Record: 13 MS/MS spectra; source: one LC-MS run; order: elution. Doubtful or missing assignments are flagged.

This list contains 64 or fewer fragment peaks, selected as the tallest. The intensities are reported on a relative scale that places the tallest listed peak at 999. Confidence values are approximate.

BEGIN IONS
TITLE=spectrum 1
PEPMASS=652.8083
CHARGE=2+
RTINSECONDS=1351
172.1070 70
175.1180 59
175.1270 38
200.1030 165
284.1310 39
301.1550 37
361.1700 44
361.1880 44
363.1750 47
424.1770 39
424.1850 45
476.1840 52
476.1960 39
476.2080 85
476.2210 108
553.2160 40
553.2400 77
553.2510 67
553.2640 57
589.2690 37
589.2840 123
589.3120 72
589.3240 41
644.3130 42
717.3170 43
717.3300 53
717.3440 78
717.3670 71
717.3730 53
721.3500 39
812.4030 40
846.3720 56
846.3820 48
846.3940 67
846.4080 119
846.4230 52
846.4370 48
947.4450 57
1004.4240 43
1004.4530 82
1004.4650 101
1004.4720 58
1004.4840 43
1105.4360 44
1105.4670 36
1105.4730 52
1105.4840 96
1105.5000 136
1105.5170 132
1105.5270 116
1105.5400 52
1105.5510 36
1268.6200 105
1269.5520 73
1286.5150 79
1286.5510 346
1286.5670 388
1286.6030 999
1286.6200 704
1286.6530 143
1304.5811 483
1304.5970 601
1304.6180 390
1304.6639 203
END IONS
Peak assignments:
172.1070  a2
175.1180  y1
200.1030  b2
301.1550  b3
361.1880  y3
476.2080  y4
553.2640  y10(2+)
589.2840  y5
717.3440  y6
846.3940  y7
947.4450  y8
1004.4650  y9
1105.5170  y10
Proposed sequence: QATGTEQLDADR
Certainty: 0.90

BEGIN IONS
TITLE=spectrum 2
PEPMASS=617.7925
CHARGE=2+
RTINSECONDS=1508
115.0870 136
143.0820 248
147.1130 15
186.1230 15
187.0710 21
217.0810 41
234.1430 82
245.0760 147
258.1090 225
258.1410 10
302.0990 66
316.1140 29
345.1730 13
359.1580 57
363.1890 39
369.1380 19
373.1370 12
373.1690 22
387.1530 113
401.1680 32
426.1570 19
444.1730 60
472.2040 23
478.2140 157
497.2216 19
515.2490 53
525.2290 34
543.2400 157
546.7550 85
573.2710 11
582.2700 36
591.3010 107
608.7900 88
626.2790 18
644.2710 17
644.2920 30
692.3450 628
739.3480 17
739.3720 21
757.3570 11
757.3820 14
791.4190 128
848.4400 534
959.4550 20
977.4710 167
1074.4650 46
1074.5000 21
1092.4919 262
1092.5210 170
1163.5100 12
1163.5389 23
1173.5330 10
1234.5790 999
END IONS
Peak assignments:
115.0870  a2
143.0820  b2
147.1130  y1
187.0710  int. AD
217.0810  int. ES
234.1430  y2
245.0760  int. DE
258.1090  b3
302.0990  int. DEG
316.1140  int. ADE
345.1730  y3-H2O
359.1580  a4
363.1890  y3
369.1380  b4-H2O
373.1370  int. ADEG
387.1530  b4
401.1680  int. DEGV
426.1570  b5-H2O
444.1730  b5
478.2140  y4
515.2490  a6
525.2290  b6-H2O
543.2400  b6
546.7550  y10(2+)
573.2710  y11-H2O(2+)
582.2700  y11(2+)
591.3010  y5
608.7900  parent-H2O(2+)
626.2790  b7-H2O
644.2920  b7
692.3450  y6
739.3720  b8-H2O
757.3820  b8
791.4190  y7
848.4400  y8
959.4550  y9-H2O
977.4710  y9
1074.5000  y10-H2O
1092.4919  y10
1163.5389  y11
1234.5790  parent
Proposed sequence: AADEGVTIDESK
Certainty: 0.99

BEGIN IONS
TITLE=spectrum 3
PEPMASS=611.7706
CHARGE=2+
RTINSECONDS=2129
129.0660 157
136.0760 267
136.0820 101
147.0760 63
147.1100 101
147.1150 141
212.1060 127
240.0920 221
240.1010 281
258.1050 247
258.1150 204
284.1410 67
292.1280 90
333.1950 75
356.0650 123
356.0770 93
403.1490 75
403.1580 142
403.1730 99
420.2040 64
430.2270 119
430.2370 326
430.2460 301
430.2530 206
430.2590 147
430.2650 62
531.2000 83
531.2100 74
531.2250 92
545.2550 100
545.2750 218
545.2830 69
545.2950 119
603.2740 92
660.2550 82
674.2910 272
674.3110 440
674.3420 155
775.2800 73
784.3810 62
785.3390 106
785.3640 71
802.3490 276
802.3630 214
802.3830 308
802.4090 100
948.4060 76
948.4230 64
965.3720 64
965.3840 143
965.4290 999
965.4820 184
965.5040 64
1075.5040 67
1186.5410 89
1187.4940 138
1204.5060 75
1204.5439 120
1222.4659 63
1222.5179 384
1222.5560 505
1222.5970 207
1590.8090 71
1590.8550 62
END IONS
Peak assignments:
136.0760  imm Y
147.1150  y1
240.1010  b2-H2O
258.1050  b2
333.1950  y2
403.1580  b3-H2O
430.2460  y3
531.2250  b4-H2O
545.2750  y4
660.2550  b5-H2O
674.3110  y5
775.2800  b6-H2O
785.3390  y6-NH3
802.3830  y6
948.4060  y7-NH3
965.4290  y7
1075.5040  y8-H2O
Proposed sequence: EQYQEDPWK
Certainty: 0.99

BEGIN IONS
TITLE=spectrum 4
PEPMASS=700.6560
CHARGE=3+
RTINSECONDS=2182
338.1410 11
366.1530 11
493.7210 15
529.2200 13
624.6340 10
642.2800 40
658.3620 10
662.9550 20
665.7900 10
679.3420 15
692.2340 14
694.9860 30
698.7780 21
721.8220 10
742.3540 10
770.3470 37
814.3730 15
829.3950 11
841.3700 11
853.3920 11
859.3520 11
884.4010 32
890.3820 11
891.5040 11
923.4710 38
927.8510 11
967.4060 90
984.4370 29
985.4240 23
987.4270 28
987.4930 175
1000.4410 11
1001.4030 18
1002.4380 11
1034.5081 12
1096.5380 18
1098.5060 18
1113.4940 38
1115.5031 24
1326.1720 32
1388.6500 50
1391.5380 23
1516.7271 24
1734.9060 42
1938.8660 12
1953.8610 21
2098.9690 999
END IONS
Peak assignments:
338.1410  a3
624.6340  y15(3+)
642.2800  b5
694.9860  parent-NH3(3+)
721.8220  b12(2+)
742.3540  y6-NH3
770.3470  b6
884.4010  b7
923.4710  y8-CH4SO
985.4240  b8
987.4930  y8
1098.5060  y9-NH3
1113.4940  b9
1953.8610  b16
Proposed sequence: (ac)-ADHYLQNTQPMTHQM(ox)VK
Certainty: 0.70
Next best: (ac)-ADHYLQNTQPM(ox)THQMVK (prob. 0.15)

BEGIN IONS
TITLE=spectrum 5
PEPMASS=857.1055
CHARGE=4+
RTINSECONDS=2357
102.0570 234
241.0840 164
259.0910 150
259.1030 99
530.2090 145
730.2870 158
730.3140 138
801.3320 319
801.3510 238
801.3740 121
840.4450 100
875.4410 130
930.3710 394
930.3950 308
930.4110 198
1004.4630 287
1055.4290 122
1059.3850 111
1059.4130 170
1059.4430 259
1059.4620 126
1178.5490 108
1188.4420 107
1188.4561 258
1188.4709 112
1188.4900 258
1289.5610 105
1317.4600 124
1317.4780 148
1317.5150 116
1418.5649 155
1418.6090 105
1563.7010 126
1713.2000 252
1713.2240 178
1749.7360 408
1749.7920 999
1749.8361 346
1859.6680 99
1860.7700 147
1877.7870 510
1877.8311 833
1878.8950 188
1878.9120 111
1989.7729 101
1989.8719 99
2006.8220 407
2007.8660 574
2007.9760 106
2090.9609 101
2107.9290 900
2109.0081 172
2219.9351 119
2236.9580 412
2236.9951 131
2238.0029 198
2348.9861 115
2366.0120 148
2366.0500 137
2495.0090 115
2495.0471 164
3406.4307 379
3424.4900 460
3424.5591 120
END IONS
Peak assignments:
530.2090  b9(2+)
730.2870  b6
801.3320  b7
930.3710  b8
1059.4130  b9
1178.5490  y9
1188.4709  b10
1289.5610  y10-NH3
1317.5150  b11
1418.5649  b12
1418.6090  y11-NH3
1563.7010  y12
1713.2000  parent(2+)
1749.7920  y14
1860.7700  y15-H2O
1989.8719  y16-H2O
2007.8660  y16
2219.9351  y18-H2O
2238.0029  y18
2348.9861  y19-H2O
Proposed sequence: GEREEEAEEEETEEGEQEQSHNPFHFHR
Certainty: 0.90

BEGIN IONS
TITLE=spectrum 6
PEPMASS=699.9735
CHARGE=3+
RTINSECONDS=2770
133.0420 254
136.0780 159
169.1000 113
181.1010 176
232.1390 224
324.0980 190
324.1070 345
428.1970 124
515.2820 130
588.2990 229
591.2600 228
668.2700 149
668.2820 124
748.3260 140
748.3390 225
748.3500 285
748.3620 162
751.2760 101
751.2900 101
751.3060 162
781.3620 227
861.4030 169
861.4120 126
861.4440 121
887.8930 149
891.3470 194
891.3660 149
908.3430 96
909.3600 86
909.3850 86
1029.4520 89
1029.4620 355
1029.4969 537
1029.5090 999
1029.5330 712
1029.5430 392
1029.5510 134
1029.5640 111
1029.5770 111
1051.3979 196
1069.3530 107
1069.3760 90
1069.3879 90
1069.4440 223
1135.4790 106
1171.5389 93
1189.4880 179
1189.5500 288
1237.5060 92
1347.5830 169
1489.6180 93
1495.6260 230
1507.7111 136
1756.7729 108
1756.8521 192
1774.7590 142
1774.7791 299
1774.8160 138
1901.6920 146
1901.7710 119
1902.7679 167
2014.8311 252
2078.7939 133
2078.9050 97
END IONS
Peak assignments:
133.0420  imm C(cam)
136.0780  imm Y
232.1390  y2
324.0980  b2
428.1970  int. C(cam)PAV
588.2990  y5
591.2600  b5
748.3390  y6
751.2900  b6
861.4120  y7
887.8930  y16(2+)
891.3470  b8-H2O
909.3600  b8
1029.5090  y9
1051.3979  b9-H2O
1069.3879  b9
1171.5389  y10-H2O
1189.5500  y10
1489.6180  y13-H2O
1756.7729  y16-H2O
1774.8160  y16
Proposed sequence: YC(cam)PAVC(cam)GTC(cam)PALC(cam)NEIGR
Certainty: 0.99

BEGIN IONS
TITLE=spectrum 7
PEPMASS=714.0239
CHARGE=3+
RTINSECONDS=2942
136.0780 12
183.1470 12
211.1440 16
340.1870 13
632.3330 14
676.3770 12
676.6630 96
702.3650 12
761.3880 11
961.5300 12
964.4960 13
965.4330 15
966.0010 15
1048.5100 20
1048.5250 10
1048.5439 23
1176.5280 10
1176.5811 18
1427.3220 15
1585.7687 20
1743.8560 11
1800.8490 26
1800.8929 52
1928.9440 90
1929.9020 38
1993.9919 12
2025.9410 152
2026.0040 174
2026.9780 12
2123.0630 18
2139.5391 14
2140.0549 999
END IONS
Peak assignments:
136.0780  imm Y
183.1470  a2
211.1440  b2
340.1870  b3
632.3330  y5
761.3880  y6
964.4960  b9
1048.5250  y9
1176.5811  y10
1585.7687  y13
1743.8560  y15
1800.8929  y16
1929.9020  y17
2026.9780  y18
2140.0549  parent
Proposed sequence: LPEGSAFYVQSSLEAEREK
Certainty: 0.90

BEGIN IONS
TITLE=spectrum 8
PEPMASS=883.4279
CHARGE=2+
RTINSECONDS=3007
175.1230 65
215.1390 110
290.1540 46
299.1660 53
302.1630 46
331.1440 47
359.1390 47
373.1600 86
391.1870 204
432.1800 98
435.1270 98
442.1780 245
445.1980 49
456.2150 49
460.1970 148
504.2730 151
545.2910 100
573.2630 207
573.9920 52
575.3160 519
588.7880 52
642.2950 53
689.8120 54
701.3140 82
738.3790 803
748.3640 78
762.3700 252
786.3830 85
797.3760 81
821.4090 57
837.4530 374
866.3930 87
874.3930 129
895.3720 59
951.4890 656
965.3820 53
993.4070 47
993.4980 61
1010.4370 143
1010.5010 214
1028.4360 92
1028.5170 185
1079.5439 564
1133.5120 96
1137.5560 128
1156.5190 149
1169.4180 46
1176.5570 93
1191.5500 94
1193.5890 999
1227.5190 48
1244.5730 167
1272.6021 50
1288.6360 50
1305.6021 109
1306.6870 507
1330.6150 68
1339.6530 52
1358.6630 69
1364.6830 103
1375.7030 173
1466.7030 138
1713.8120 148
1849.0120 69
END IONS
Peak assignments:
215.1390  a2
331.1440  int. IGC(cam)
391.1870  y3
442.1780  b4-H2O
504.2730  y4
573.2630  b5
575.3160  y5
588.7880  y10-NH3(2+)
738.3790  y6
762.3700  y13(2+)
797.3760  b7-H2O
837.4530  y7
951.4890  y8
1079.5439  y9
1176.5570  y10-NH3
1191.5500  b10
1193.5890  y10
1244.5730  b11-H2O
1306.6870  y11
1358.6630  b12-NH3
1466.7030  y12
Proposed sequence: EIGC(cam)LNQNVYAITDR
Certainty: 0.99

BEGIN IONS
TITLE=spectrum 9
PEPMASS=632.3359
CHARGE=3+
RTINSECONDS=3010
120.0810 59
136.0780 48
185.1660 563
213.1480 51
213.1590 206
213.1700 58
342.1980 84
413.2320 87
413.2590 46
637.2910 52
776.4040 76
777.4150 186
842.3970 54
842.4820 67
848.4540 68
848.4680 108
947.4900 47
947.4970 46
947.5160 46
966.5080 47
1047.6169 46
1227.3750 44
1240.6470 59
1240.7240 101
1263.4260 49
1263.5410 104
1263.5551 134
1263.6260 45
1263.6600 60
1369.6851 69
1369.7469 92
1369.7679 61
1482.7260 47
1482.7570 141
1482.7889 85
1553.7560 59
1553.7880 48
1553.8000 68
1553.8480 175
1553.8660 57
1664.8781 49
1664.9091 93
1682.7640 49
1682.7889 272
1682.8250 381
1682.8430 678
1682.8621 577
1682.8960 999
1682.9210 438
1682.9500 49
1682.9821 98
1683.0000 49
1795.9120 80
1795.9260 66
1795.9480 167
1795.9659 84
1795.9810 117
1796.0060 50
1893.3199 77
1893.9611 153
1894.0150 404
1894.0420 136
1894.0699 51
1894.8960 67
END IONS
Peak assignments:
185.1660  a2
213.1590  b2
342.1980  b3
413.2320  b4
777.4150  y15(2+)
947.4970  y9
1240.6470  y12
1369.6851  y13
1482.7889  y14
1553.8000  y15
1664.8781  y16-H2O
1682.8621  y16
1795.9480  y17
Proposed sequence: VLEAIEGHVVGEAELTTK
Certainty: 0.90

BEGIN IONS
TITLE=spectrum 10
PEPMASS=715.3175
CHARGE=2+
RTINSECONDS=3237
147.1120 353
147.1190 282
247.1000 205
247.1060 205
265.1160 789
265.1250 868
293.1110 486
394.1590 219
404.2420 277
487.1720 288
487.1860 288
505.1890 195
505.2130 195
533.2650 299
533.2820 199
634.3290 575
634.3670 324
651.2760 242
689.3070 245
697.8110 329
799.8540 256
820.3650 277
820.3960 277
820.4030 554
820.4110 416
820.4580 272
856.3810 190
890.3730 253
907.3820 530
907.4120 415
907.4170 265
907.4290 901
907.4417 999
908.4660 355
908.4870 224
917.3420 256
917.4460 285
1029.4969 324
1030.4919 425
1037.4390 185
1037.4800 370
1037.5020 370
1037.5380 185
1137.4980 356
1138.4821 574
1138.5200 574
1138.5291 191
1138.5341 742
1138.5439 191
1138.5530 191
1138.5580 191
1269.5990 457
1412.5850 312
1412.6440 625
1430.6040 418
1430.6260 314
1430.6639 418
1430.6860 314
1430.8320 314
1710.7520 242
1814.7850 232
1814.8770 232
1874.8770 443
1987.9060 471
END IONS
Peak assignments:
147.1120  y1
265.1160  a2
293.1110  b2
394.1590  b3
505.1890  b4-H2O
533.2650  y4
820.3960  y6
907.4290  y7
Proposed sequence: EYTESWTEWAK
Certainty: 0.99

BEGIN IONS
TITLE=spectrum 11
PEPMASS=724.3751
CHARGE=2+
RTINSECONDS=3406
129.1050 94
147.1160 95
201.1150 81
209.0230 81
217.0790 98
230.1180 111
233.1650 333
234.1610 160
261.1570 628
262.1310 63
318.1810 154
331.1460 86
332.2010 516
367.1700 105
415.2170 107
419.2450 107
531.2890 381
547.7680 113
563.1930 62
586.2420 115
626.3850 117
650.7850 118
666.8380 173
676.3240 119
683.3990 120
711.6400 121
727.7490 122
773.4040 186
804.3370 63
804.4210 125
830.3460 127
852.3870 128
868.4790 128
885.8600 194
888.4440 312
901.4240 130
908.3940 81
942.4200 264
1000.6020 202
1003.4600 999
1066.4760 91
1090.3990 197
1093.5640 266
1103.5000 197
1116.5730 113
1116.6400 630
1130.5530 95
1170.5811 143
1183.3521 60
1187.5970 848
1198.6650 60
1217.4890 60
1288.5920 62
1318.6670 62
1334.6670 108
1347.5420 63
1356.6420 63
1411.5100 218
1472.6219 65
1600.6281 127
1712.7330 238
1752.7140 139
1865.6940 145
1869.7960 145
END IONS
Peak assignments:
233.1650  a2
261.1570  b2
318.1810  y3
332.2010  b3
531.2890  y5
773.4040  y7
888.4440  y8
1003.4600  y9
1116.5730  y10
1130.5530  b10
1170.5811  b11-NH3
1187.5970  b11
1334.6670  y12
Proposed sequence: LFALDDELNVGNK
Certainty: 0.99

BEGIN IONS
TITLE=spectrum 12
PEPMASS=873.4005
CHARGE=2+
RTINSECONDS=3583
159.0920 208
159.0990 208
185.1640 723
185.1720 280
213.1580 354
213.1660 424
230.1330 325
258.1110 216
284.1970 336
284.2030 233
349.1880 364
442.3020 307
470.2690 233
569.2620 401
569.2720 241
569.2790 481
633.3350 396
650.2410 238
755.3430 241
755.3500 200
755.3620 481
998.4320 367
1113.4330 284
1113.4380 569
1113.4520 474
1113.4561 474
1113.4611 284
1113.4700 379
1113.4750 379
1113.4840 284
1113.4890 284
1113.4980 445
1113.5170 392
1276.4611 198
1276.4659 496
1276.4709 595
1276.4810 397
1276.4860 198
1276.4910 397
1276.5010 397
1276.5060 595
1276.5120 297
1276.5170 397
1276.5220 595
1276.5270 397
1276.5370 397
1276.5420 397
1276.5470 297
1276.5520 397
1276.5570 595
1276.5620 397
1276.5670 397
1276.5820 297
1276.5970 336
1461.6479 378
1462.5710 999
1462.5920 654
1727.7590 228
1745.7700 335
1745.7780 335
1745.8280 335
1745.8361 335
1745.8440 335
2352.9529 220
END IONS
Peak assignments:
159.0920  imm W
185.1640  a2
213.1580  b2
284.1970  b3
349.1880  y3
470.2690  b4
569.2720  y5
633.3350  b5
755.3500  y6
998.4320  y8
1113.4611  y9
1276.5220  y10
1462.5920  y11
Proposed sequence: LVAWYDNEWGYSSR
Certainty: 0.99

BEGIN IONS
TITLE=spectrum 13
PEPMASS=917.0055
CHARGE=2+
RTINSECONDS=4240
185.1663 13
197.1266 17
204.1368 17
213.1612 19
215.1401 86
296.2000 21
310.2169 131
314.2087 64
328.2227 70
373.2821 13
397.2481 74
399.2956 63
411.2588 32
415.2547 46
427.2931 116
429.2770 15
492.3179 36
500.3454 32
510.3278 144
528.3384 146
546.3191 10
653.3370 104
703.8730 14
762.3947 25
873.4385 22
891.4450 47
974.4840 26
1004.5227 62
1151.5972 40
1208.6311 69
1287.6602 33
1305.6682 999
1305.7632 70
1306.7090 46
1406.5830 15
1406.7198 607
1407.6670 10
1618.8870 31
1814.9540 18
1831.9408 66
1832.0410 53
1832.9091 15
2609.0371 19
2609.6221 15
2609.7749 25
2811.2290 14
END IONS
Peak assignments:
185.1663  int. IV-CO
197.1266  b2-H2O
204.1368  y2
213.1612  int. IV
215.1401  b2
296.2000  int. TIV-H2O
310.2169  b3-H2O
314.2087  int. TIV
328.2227  b3
399.2956  a4
411.2588  int. IVTP
415.2547  int. TIVT
427.2931  b4
500.3454  a5
510.3278  b5-H2O
528.3384  b5
546.3191  y5
653.3370  y12(2+)
703.8730  y13(2+)
762.3947  y7
873.4385  y8-H2O
891.4450  y8
1004.5227  y9
1151.5972  y10
1208.6311  y11
1287.6602  b12
1305.6682  y12
1406.7198  y13
1618.8870  y15
Proposed sequence: ITIVTPGFIESEITQGK
Certainty: 0.99

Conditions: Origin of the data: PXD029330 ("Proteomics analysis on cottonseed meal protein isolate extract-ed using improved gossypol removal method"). The material is from Gossypium hirsutum. Sample details: material: cottonseed meal protein isolate; treatment: gossypol removal (phosphoric acid in ethanol). Peptides were produced with trypsin as the protease. Run on TripleTOF 6600.